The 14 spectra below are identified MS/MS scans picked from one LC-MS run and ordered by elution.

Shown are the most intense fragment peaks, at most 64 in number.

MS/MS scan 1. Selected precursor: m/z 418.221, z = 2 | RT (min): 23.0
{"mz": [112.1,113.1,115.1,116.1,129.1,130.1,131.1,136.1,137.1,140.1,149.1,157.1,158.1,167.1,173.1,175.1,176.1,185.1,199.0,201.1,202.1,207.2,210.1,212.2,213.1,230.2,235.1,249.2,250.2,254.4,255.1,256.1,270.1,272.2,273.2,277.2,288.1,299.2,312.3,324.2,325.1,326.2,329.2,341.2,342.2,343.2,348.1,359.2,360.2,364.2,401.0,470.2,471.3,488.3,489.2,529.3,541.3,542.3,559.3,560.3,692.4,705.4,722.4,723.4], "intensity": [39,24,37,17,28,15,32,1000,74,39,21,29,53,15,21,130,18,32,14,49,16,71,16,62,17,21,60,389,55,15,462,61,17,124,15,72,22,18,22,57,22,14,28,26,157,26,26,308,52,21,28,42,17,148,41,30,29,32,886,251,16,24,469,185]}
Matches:
  IYAESPR [99%]
PTMs: none
Molecular formula: C37H58N10O12
Matched intensity: 80%
Backbone bonds with an ion: 6 of 6
Taxon: Trypanosoma brucei
Measured neutral mass: 834.427 Da
Fragment ions: Imm-Y at 136.1 | y1-H2O at 157.1 | y1-NH3 at 158.1 | y1 at 175.1 | a2 at 249.2 | y2-NH3 at 255.1 | y2 at 272.2 | b2 at 277.2 | y3-H2O at 341.2 | y3-NH3 at 342.2 | y3 at 359.2 | y3 isotope at 360.2 | y4-H2O at 470.2 | y4 at 488.3 | y4 isotope at 489.2 | y5-H2O at 541.3 | y5-NH3 at 542.3 | y5 at 559.3 | y5 isotope at 560.3 | y6-NH3 at 705.4 | y6 at 722.4 | y6 isotope at 723.4

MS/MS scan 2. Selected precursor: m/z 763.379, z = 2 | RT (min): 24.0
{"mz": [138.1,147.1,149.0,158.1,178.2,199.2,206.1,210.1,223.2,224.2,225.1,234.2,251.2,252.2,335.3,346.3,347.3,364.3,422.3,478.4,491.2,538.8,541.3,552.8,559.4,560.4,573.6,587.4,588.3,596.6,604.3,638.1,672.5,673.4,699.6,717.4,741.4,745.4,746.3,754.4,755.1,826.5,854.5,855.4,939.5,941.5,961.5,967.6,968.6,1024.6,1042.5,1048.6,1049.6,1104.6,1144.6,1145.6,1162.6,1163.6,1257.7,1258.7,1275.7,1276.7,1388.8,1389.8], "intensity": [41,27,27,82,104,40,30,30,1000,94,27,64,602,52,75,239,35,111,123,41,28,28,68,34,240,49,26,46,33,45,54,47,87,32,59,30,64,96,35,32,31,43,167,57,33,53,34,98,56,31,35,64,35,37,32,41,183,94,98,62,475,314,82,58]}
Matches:
  HIINSC[Carbamidomethyl]EIHSTSK [99%]
PTMs: carbamidomethylation on C6
Molecular formula: C63H104N20O22S
Matched intensity: 76%
Backbone bonds with an ion: 10 of 12
Taxon: Trypanosoma brucei
Measured neutral mass: 1524.743 Da
Fragment ions: y1 at 147.1 | a2 at 223.2 | b2 at 251.2 | y3 at 335.3 | b3-H2O at 346.3 | b3 at 364.3 | y4 at 422.3 | b4 at 478.4 | y5-H2O at 541.3 | y5 at 559.4 | y5 isotope at 560.4 | y6 at 672.5 | y6 isotope at 673.4 | precursor-H2O²⁺ at 754.4 | a7 at 826.5 | b7 at 854.5 | b7 isotope at 855.4 | a8 at 939.5 | y8 at 961.5 | b8 at 967.6 | b8 isotope at 968.6 | y9 at 1048.6 | y9 isotope at 1049.6 | b9 at 1104.6 | y10-H2O at 1144.6 | y10-NH3 at 1145.6 | y10 at 1162.6 | y10 isotope at 1163.6 | y11-H2O at 1257.7 | y11 at 1275.7 | y11 isotope at 1276.7 | y12 at 1388.8 | y12 isotope at 1389.8

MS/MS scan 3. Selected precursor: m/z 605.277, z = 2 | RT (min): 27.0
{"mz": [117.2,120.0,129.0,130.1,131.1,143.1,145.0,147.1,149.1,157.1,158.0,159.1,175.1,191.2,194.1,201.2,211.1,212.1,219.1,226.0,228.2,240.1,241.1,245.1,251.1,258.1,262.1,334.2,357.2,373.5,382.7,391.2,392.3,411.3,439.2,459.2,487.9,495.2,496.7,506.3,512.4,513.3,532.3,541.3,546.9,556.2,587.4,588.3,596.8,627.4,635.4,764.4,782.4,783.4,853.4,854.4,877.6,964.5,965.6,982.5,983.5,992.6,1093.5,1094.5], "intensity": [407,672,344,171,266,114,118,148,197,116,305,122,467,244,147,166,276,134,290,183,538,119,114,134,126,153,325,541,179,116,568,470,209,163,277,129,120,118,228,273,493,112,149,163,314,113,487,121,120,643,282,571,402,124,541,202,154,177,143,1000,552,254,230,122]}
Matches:
  VQEAFEDESR [99%]
PTMs: none
Molecular formula: C50H76N14O21
Matched intensity: 40%
Backbone bonds with an ion: 8 of 9
Taxon: Trypanosoma brucei
Measured neutral mass: 1208.539 Da
Fragment ions: Imm-F at 120.0 | y1-H2O at 157.1 | y1 at 175.1 | b2-NH3 at 211.1 | b2 at 228.2 | y2-NH3 at 245.1 | y2 at 262.1 | b3 at 357.2 | y3 at 391.2 | b4-NH3 at 411.3 | y4 at 506.3 | y5 at 635.4 | y6 at 782.4 | y6 isotope at 783.4 | y7 at 853.4 | y7 isotope at 854.4 | y8-H2O at 964.5 | y8 at 982.5 | y8 isotope at 983.5

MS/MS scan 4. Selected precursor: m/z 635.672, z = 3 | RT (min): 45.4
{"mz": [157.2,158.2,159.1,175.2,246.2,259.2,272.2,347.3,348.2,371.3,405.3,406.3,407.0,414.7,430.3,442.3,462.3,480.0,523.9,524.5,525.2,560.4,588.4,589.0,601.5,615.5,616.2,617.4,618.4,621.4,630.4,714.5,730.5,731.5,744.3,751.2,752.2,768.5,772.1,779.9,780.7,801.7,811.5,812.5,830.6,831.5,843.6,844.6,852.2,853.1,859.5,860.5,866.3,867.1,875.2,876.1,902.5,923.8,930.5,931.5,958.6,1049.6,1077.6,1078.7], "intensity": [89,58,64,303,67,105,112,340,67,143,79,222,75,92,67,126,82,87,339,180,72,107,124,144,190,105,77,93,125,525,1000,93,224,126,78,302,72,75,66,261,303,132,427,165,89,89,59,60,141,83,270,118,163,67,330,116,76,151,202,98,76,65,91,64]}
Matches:
  RFTPVEEAFPLRDTAR [99%]
PTMs: none
Molecular formula: C85H133N25O25
Matched intensity: 49%
Backbone bonds with an ion: 14 of 15
Taxon: Trypanosoma brucei
Measured neutral mass: 1903.994 Da
Fragment ions: y1-H2O at 157.2 | y1 at 175.2 | y2 at 246.2 | y3 at 347.3 | b3 at 405.3 | b7²⁺ at 430.3 | y4 at 462.3 | y9²⁺ at 523.9 | b5 at 601.5 | y5 at 618.4 | b6 at 730.5 | y6 at 731.5 | y13²⁺ at 751.2 | b13²⁺ at 779.9 | y14²⁺ at 801.7 | y7-NH3 at 811.5 | y7-NH3 isotope at 812.5 | b14²⁺ at 830.6 | a7 at 831.5 | b7 at 859.5 | b7 isotope at 860.5 | b15²⁺ or y15-H2O²⁺ at 866.3 | y15²⁺ at 875.2 | b8 at 930.5 | b8 isotope at 931.5 | y8-NH3 at 958.6 | b9 at 1077.6 | b9 isotope at 1078.7

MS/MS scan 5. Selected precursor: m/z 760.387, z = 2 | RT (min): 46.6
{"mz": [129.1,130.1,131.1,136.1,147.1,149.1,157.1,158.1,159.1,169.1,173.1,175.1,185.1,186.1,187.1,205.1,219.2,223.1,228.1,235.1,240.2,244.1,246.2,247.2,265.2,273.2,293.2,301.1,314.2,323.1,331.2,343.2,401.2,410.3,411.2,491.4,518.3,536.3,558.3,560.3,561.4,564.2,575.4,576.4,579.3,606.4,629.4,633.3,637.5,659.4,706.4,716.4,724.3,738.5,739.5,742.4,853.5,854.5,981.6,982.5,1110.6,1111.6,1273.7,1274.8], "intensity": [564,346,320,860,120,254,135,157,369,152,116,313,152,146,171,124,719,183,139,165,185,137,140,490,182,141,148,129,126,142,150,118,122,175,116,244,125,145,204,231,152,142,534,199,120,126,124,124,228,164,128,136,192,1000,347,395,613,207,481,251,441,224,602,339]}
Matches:
  FVYEKDYPFGVR [99%]
PTMs: none
Molecular formula: C74H102N16O19
Matched intensity: 55%
Backbone bonds with an ion: 8 of 11
Taxon: Trypanosoma brucei
Measured neutral mass: 1518.759 Da
Fragment ions: Imm-Y at 136.1 | y1-H2O at 157.1 | y1 at 175.1 | a2 at 219.2 | b2 at 247.2 | y3-NH3 at 314.2 | y3 at 331.2 | b3 at 410.3 | y8²⁺ at 491.4 | y5-NH3 at 558.3 | y5 at 575.4 | y5 isotope at 576.4 | y10²⁺ at 637.5 | y6 at 738.5 | y6 isotope at 739.5 | y7 at 853.5 | y7 isotope at 854.5 | y8 at 981.6 | y8 isotope at 982.5 | y9 at 1110.6 | y9 isotope at 1111.6 | y10 at 1273.7 | y10 isotope at 1274.8

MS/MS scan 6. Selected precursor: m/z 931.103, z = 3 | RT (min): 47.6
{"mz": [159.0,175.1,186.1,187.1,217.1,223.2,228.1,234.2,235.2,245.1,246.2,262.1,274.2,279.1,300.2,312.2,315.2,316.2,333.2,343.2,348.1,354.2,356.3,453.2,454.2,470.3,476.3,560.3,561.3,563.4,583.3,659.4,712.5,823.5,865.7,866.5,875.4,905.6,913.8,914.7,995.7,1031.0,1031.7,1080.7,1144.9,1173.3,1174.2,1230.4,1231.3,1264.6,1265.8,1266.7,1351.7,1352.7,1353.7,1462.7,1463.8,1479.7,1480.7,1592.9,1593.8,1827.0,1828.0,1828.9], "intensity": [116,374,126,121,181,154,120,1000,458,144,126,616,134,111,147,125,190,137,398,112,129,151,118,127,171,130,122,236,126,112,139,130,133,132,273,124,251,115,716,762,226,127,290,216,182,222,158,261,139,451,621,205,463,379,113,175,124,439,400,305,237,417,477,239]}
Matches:
  NFANGGAVAYPHIQSPYEYEEAAHR [99%]
PTMs: none
Molecular formula: C125H175N35O39
Matched intensity: 65%
Backbone bonds with an ion: 18 of 24
Taxon: Trypanosoma brucei
Measured neutral mass: 2790.287 Da
Fragment ions: y1 at 175.1 | a2 at 234.2 | b2-NH3 at 245.1 | b2 at 262.1 | y2 at 312.2 | b3-H2O at 315.2 | b3 at 333.2 | y4 at 454.2 | a5 at 476.3 | y5 at 583.3 | y6 or b14-NH3²⁺ at 712.5 | y14²⁺ at 865.7 | y7 at 875.4 | y15²⁺ at 913.8 | y16²⁺ at 995.7 | y17²⁺ at 1031.0 | y18²⁺ at 1080.7 | y20²⁺ at 1144.9 | y21²⁺ at 1173.3 | y22²⁺ at 1230.4 | y10 at 1264.6 | y23²⁺ at 1265.8 | y11 at 1351.7 | y11 isotope at 1352.7 | y12-NH3 at 1462.7 | y12-NH3 isotope at 1463.8 | y12 at 1479.7 | y12 isotope at 1480.7 | y13 at 1592.9 | y13 isotope at 1593.8 | y15 at 1827.0 | y15 isotope at 1828.0

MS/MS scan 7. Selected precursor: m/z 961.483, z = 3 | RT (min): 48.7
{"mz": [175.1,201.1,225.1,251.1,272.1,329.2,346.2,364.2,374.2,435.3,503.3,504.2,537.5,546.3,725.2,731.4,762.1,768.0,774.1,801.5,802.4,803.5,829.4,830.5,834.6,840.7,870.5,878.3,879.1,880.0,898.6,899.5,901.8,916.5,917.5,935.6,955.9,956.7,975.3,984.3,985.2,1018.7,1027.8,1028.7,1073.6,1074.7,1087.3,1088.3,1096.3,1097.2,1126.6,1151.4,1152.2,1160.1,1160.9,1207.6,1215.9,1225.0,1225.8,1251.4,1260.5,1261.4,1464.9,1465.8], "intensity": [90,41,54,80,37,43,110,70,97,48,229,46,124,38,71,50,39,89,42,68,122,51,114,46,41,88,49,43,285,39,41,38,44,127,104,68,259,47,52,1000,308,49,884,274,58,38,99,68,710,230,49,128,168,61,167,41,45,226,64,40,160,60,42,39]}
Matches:
  YSIAEQHSPLPLTTGVDRDALDEAQR [99%]
PTMs: none
Molecular formula: C123H196N36O44
Matched intensity: 70%
Backbone bonds with an ion: 16 of 25
Taxon: Trypanosoma brucei
Measured neutral mass: 2881.427 Da
Fragment ions: y1 at 175.1 | b2 at 251.1 | b3-H2O at 346.2 | b3 at 364.2 | y3 at 374.2 | b4 at 435.3 | y4 at 503.3 | y4 isotope at 504.2 | y9²⁺ at 537.5 | b5-H2O at 546.3 | y6 at 731.4 | y21-H2O³⁺ or y21-NH3³⁺ at 768.0 | a7 at 801.5 | y7 at 802.4 | y7 isotope at 803.5 | b7 at 829.4 | y23³⁺ at 840.7 | y16²⁺ at 879.1 | b8 at 916.5 | y8 at 917.5 | y17²⁺ at 935.6 | precursor-H2O³⁺ at 955.9 | y18²⁺ at 984.3 | y19-H2O²⁺ at 1018.7 | y19²⁺ at 1027.8 | y9 at 1073.6 | y9 isotope at 1074.7 | y20-H2O²⁺ at 1087.3 | y20²⁺ at 1096.3 | b10 at 1126.6 | y21²⁺ at 1160.1 | y22²⁺ at 1225.0 | y23²⁺ at 1260.5

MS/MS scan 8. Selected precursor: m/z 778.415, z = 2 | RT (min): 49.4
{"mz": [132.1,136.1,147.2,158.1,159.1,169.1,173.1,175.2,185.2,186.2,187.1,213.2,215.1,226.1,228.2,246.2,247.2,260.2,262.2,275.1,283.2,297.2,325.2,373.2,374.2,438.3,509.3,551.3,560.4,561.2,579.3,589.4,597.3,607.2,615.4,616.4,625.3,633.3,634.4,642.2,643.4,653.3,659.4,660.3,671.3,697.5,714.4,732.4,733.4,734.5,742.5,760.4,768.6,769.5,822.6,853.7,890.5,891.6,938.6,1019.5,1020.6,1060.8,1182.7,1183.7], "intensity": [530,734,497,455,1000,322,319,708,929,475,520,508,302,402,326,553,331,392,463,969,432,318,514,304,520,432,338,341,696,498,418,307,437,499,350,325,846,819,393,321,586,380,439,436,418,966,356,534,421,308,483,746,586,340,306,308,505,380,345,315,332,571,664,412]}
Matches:
  NC[Carbamidomethyl]VEDGIAPQVIIK [99%]
PTMs: carbamidomethylation on C2
Molecular formula: C67H114N18O22S
Matched intensity: 17%
Backbone bonds with an ion: 8 of 13
Taxon: Trypanosoma brucei
Measured neutral mass: 1554.815 Da
Fragment ions: y1 at 147.2 | y2 at 260.2 | b2 at 275.1 | y3 at 373.2 | b3 at 374.2 | y6 at 697.5 | y7 at 768.6 | y9 at 938.6 | y11 at 1182.7

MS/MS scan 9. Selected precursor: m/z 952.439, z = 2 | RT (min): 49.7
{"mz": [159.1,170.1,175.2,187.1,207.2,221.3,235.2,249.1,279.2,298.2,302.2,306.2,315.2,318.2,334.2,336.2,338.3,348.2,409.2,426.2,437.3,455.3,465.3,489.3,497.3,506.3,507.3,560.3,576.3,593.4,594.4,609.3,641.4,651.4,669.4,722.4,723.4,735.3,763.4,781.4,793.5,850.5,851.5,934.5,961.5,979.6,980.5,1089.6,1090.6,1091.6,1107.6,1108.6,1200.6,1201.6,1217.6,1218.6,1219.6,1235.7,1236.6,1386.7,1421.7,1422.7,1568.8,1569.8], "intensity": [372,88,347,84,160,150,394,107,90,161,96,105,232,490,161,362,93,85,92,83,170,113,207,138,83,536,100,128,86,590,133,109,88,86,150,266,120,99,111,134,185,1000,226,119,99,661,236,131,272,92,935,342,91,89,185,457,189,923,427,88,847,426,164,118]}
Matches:
  YATFWQQEGAESPAYR [99%]
PTMs: none
Molecular formula: C87H118N22O27
Matched intensity: 83%
Backbone bonds with an ion: 14 of 15
Taxon: Trypanosoma brucei
Measured neutral mass: 1902.863 Da
Fragment ions: Imm-W at 159.1 | y1 at 175.2 | a2 at 207.2 | b2 at 235.2 | b3-H2O at 318.2 | b3 at 336.2 | y2 at 338.3 | y3 at 409.2 | a4 at 455.3 | b4-H2O at 465.3 | y4-NH3 at 489.3 | y4 at 506.3 | y4 isotope at 507.3 | y5-NH3 at 576.3 | y5 at 593.4 | y5 isotope at 594.4 | a5 at 641.4 | b5-H2O at 651.4 | b5 at 669.4 | y6 at 722.4 | y6 isotope at 723.4 | y7 at 793.5 | y8 at 850.5 | y8 isotope at 851.5 | y9-H2O at 961.5 | y9 at 979.6 | y9 isotope at 980.5 | y10-H2O at 1089.6 | y10-NH3 at 1090.6 | y10-NH3 isotope at 1091.6 | y10 at 1107.6 | y10 isotope at 1108.6 | y11-H2O at 1217.6 | y11-NH3 at 1218.6 | y11-NH3 isotope at 1219.6 | y11 at 1235.7 | y11 isotope at 1236.6 | y12 at 1421.7 | y12 isotope at 1422.7 | y13 at 1568.8 | y13 isotope at 1569.8

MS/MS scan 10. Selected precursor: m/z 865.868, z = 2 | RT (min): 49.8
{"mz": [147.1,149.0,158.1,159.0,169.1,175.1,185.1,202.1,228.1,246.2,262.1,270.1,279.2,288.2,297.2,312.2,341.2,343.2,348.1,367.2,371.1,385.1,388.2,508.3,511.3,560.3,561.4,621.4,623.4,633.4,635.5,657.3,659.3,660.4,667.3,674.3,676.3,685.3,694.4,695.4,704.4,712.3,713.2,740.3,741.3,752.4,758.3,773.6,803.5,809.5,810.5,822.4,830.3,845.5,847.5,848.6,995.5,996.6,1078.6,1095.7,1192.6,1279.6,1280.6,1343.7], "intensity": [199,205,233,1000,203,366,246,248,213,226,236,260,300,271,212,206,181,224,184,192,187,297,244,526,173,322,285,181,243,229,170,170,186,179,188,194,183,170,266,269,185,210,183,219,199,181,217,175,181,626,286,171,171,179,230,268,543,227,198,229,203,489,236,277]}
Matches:
  NSWSNM[Oxidation]WGEDGYIR [99%]
PTMs: oxidation on M6
Molecular formula: C75H103N21O25S
Matched intensity: 35%
Backbone bonds with an ion: 9 of 13
Taxon: Trypanosoma brucei
Measured neutral mass: 1729.721 Da
Fragment ions: y1-NH3 at 158.1 | Imm-W at 159.0 | y1 at 175.1 | b2-NH3 at 185.1 | b2 at 202.1 | y2 at 288.2 | b3-NH3 at 371.1 | b3 at 388.2 | y4 at 508.3 | y5 at 623.4 | y6 at 752.4 | y7 at 809.5 | y7 isotope at 810.5 | y8 at 995.5 | y8 isotope at 996.6 | y11 at 1343.7

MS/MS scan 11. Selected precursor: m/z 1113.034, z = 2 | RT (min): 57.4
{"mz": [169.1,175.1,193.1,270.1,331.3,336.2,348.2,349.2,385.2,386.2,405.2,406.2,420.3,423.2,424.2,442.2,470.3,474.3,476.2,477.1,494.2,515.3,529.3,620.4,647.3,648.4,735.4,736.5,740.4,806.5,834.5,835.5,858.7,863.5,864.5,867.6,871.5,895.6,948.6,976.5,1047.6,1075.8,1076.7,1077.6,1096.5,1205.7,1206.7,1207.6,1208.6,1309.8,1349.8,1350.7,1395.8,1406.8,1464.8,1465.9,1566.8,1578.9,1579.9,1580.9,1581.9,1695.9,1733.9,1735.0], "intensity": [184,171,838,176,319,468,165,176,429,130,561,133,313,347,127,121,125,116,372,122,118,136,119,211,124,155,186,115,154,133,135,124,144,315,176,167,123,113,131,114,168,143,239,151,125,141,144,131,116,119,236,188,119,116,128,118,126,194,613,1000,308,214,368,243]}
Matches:
  VGNNFDPSSTMGALVSSSAVER [90%]
PTMs: none
Molecular formula: C92H149N27O35S
Matched intensity: 20%
Backbone bonds with an ion: 9 of 21
Taxon: Trypanosoma brucei
Measured neutral mass: 2224.053 Da
Fragment ions: y1 at 175.1 | b4 at 385.2 | b4 isotope at 386.2 | y4 at 474.3 | b5-NH3 at 515.3 | b6 at 647.3 | y6 at 648.4 | y7 at 735.4 | y7 isotope at 736.5 | y8 at 834.5 | y11 at 1075.8 | y12 at 1206.7 | y16 at 1578.9 | b18-H2O at 1733.9 | b18-H2O isotope at 1735.0

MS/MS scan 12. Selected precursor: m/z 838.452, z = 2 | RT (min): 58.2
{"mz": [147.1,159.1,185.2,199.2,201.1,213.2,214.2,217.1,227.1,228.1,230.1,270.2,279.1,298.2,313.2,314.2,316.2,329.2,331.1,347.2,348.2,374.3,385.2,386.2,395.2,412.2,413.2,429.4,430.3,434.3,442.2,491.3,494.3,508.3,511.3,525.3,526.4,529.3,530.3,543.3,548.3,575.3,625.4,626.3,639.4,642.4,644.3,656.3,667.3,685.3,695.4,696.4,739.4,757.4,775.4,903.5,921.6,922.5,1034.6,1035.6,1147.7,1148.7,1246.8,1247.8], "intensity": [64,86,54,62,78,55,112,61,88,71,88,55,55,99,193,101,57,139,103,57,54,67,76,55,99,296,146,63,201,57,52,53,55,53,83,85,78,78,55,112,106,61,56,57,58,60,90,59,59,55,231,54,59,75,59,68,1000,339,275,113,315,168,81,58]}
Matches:
  VNDTVLLPEFGGSSIK [99%]
PTMs: none
Molecular formula: C75H122N18O25
Matched intensity: 58%
Backbone bonds with an ion: 12 of 15
Taxon: Trypanosoma brucei
Measured neutral mass: 1674.889 Da
Fragment ions: y1 at 147.1 | b2 at 214.2 | b3 at 329.2 | y3 at 347.2 | b4-H2O at 412.2 | b4 at 430.3 | y4 at 434.3 | y5 at 491.3 | b5-H2O at 511.3 | b5 at 529.3 | y6 at 548.3 | b6-NH3 at 625.4 | b6 at 642.4 | y7 at 695.4 | y7 isotope at 696.4 | y9-H2O at 903.5 | y9 at 921.6 | y9 isotope at 922.5 | y10 at 1034.6 | y10 isotope at 1035.6 | y11 at 1147.7 | y11 isotope at 1148.7 | y12 at 1246.8 | y12 isotope at 1247.8

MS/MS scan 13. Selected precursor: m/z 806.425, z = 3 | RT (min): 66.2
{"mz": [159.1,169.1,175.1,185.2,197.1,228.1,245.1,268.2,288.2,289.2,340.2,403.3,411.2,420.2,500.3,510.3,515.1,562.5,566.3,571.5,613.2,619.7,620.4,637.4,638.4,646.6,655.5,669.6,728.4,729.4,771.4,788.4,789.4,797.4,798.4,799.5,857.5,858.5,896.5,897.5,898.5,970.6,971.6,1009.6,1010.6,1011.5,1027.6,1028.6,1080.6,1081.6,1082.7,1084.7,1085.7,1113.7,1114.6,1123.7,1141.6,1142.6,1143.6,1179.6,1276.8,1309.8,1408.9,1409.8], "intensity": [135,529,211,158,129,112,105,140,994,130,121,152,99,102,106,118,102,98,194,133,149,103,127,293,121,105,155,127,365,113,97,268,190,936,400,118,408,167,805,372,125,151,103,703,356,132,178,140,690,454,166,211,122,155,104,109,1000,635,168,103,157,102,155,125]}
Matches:
  LRTELDELGGGPVALVC[Carbamidomethyl]AYDLR [99%]
PTMs: carbamidomethylation on C17
Molecular formula: C105H173N29O34S
Matched intensity: 73%
Backbone bonds with an ion: 17 of 21
Taxon: Trypanosoma brucei
Measured neutral mass: 2416.253 Da
Fragment ions: y1 at 175.1 | y2 at 288.2 | y3 at 403.3 | b4 at 500.3 | b11-H2O²⁺ at 562.5 | y4 at 566.3 | b11²⁺ at 571.5 | b12²⁺ at 619.7 | y5 at 637.4 | y5 isotope at 638.4 | b13²⁺ at 669.6 | b6 at 728.4 | b6 isotope at 729.4 | y6 at 797.4 | y6 isotope at 798.4 | b7 at 857.5 | b7 isotope at 858.5 | y7 at 896.5 | y7 isotope at 897.5 | b8 at 970.6 | b8 isotope at 971.6 | y8 at 1009.6 | y8 isotope at 1010.6 | b9 at 1027.6 | b9 isotope at 1028.6 | y9 at 1080.6 | y9 isotope at 1081.6 | b10 at 1084.7 | b10 isotope at 1085.7 | b11 at 1141.6 | b11 isotope at 1142.6 | y10 at 1179.6 | y11 at 1276.8 | b14 at 1408.9 | b14 isotope at 1409.8

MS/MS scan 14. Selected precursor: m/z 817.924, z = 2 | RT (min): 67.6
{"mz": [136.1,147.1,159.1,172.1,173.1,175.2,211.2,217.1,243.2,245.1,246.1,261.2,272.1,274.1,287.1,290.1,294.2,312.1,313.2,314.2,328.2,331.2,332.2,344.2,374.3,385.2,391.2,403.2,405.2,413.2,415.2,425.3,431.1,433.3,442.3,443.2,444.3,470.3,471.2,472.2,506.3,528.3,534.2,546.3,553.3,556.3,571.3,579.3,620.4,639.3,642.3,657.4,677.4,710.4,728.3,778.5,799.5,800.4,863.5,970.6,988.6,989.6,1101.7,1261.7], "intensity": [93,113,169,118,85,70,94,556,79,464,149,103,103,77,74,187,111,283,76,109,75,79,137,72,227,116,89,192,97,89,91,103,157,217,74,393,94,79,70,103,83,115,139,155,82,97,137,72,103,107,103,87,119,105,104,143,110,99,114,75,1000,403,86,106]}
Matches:
  MLEC[Carbamidomethyl]IPLTMLTAGGK [99%]
PTMs: carbamidomethylation on C4
Molecular formula: C70H123N17O21S3
Matched intensity: 47%
Backbone bonds with an ion: 11 of 14
Taxon: Trypanosoma brucei
Measured neutral mass: 1633.833 Da
Fragment ions: y1 at 147.1 | a2 at 217.1 | y3-H2O at 243.2 | b2 at 245.1 | y3 at 261.2 | y4-H2O at 314.2 | y4 at 332.2 | b3 at 374.3 | y5 at 433.3 | a4 at 506.3 | y6-H2O at 528.3 | b4 at 534.2 | y6 at 546.3 | y7 at 677.4 | y8 at 778.5 | y10-H2O at 970.6 | y10 at 988.6 | y10 isotope at 989.6 | y11 at 1101.7 | y12 at 1261.7

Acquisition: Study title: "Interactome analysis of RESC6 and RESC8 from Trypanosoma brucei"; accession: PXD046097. Origin (species): Trypanosoma brucei. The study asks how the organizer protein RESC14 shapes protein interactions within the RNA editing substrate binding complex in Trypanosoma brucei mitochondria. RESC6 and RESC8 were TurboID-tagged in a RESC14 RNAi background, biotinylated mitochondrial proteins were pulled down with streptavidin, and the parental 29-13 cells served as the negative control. Enzyme used for proteolysis: trypsin. For these measurements the instrument was Orbitrap Fusion Lumos and fragmentation was done by HCD. Fragment m/z values are accurate only to about 0.5.